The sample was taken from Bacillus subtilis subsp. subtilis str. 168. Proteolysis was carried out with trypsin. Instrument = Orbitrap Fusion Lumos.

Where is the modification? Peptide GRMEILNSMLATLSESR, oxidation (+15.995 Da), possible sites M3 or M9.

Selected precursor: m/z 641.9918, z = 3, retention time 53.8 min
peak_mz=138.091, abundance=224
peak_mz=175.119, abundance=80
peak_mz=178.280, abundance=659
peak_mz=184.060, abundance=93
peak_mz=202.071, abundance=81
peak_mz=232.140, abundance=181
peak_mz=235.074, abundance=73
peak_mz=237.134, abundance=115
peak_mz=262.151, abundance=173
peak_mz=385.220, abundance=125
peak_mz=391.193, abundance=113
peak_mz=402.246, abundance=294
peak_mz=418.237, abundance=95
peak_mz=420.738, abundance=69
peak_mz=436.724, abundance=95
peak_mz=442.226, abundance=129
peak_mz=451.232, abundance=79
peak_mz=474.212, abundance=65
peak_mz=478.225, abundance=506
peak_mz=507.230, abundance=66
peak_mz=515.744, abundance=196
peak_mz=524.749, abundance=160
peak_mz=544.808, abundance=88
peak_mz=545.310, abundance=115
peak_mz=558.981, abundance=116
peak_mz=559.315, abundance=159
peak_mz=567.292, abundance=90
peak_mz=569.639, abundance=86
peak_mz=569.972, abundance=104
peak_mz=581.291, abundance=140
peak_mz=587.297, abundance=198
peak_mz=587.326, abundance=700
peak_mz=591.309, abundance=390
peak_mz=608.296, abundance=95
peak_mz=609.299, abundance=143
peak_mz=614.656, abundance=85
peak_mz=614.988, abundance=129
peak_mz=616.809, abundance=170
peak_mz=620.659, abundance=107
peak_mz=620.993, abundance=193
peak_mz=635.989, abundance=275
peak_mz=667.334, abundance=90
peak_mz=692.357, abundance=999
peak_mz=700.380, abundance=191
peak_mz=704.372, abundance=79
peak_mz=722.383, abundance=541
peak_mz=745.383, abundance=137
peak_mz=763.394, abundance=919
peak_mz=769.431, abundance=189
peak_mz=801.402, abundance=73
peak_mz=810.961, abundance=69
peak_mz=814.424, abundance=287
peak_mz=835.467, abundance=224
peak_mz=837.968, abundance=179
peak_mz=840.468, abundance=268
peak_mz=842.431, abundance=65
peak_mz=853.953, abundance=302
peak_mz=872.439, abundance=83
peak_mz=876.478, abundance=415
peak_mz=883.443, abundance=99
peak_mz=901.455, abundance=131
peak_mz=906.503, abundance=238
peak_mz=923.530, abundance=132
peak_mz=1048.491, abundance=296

It is on M9, making the peptide GRMEILNSM[+15.9949]LATLSESR. Agreement with b5 at 587.297, b6 at 700.380 and b7 at 814.424 is found for M9 but not for M3.

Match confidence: 0.99
Peak labels:
* 175.119 = y1
* 235.074 = internal SM[+15.9949]
* 262.151 = y2
* 391.193 = y3
* 442.226 = b8-H2O++
* 451.232 = b8++
* 474.212 = b4
* 478.225 = y4
* 515.744 = b9-H2O++
* 524.749 = b9++
* 581.291 = b10++
* 587.297 = b5
* 591.309 = y5
* 608.296 = b11-NH3++
* 616.809 = b11++
* 620.659 = p-CH4SO+++
* 620.993 = p-CH4SO+++ 13C
* 635.989 = p-H2O+++
* 667.334 = b12++
* 692.357 = y6
* 700.380 = b6
* 745.383 = y7-H2O
* 763.394 = y7
* 814.424 = b7
* 876.478 = y8
* 883.443 = b8-H2O
* 901.455 = b8
* 1048.491 = b9